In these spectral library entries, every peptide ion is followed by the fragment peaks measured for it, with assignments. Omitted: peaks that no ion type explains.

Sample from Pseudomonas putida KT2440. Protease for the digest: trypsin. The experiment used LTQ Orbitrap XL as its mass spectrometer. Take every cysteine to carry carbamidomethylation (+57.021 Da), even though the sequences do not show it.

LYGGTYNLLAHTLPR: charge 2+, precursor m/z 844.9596
{136.076, 83} <immonium Y>
{175.119, 46} <y1>
{249.159, 91} <a2>
{272.172, 70} <y2>
{385.254, 20} <y3>
{486.303, 33} <y4>
{623.361, 87} <y5>
{694.400, 100} <y6>
{706.885, 80} <y13^2+>
{788.419, 31} <y14^2+>
{807.481, 66} <y7>
{920.574, 24} <y8>
{1034.618, 39} <y9>
{1197.673, 37} <y10>
{1412.760, 84} <y13>
Conf.: confident